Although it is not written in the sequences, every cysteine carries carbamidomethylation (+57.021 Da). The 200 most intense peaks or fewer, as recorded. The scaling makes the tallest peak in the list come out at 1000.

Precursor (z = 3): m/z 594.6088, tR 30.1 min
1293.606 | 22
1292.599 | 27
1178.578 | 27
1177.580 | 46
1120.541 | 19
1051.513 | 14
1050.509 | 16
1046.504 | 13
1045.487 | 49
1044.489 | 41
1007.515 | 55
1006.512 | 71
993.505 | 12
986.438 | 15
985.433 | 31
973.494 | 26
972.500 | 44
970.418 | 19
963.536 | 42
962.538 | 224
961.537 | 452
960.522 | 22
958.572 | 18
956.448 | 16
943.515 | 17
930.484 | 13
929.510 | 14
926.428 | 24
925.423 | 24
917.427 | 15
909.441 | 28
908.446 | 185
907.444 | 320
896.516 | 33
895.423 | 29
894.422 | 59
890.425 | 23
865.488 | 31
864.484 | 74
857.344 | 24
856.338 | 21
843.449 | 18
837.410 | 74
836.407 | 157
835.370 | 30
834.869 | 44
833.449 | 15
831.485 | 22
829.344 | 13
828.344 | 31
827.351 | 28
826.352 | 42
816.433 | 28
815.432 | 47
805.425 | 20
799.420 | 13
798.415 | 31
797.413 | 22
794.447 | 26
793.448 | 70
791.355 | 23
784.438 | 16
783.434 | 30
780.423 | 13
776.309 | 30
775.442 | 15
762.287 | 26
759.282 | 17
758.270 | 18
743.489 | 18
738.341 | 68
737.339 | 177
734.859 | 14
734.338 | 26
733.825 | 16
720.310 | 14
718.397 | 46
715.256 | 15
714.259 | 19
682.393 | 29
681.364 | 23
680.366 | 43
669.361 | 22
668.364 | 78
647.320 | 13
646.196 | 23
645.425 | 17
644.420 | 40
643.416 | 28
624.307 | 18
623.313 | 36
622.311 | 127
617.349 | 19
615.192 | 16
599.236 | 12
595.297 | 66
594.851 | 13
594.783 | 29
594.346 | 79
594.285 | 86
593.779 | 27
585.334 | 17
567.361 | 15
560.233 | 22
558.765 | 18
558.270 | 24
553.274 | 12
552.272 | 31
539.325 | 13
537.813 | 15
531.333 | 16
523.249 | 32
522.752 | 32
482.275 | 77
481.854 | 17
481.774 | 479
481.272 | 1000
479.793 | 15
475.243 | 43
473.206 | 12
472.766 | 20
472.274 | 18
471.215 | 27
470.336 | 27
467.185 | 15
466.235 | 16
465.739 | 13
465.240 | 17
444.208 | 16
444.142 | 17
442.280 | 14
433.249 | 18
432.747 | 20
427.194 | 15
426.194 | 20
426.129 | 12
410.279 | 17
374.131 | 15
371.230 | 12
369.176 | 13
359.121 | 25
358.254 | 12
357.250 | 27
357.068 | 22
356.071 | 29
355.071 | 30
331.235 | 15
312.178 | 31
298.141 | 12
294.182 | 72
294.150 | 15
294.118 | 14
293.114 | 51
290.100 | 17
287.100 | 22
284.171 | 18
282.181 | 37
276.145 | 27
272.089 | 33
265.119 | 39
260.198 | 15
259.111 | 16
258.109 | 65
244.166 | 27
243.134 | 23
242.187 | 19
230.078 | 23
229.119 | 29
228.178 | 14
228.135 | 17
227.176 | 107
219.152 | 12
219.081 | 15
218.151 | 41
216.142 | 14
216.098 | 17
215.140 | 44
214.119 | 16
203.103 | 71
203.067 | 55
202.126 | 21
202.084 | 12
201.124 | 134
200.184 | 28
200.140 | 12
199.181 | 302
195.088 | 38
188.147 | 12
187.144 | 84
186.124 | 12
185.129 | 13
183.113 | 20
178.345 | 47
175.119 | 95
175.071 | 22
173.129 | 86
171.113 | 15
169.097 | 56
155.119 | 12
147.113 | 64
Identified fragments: 173.129 = a2, 175.119 = y1, 183.113 = b2-H2O, 201.124 = b2, 202.126 = b2 M+1, 272.089 = internal SDS-H2O, 287.100 = internal DGN, 290.100 = internal SDS, 298.141 = b3-H2O, 312.178 = y2, 369.176 = y5^2+, 374.131 = internal SDGN, 475.243 = y3, 552.272 = y9-NH3^2+, 622.311 = y4, 623.313 = y4 M+1, 720.310 = y5-NH3, 737.339 = y5, 738.341 = y5 M+1, 759.282 = b8-NH3, 776.309 = b8, 791.355 = y14^2+, 826.352 = y15-NH3^2+, 834.869 = y15^2+, 835.370 = y15^2+ M+1, 836.407 = y6, 837.410 = y6 M+1, 890.425 = y7-NH3, 907.444 = y7, 908.446 = y7 M+1, 1006.512 = y8, 1007.515 = y8 M+1, 1045.487 = b11, 1177.580 = y10, 1178.578 = y10 M+1, 1292.599 = y11, 1293.606 = y11 M+1
Peptide: ISDSSDGNVAVDFYHR
Certainty: secure
Modified residues: none | Theoretical neutral mass: 1780.8016 Da | Error: +1.6 ppm | Intensity explained: 25% | Bonds covered: 12 of 15 | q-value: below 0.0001
Another precursor seems to contribute: IIPALKEEFK (2+), giving 147.113 = y1, 227.176 = b2, 294.182 = y2, 680.366 = y5, 793.448 = y6, 864.484 = y7, 961.537 = y8

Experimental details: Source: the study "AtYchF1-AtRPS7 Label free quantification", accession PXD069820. The sample under study is from Arabidopsis thaliana. Conditions of this sample: material: whole seedlings; time: 11 days old. Enzyme used for proteolysis: trypsin. MS2 spectra: HCD, acquired on Orbitrap Fusion Lumos.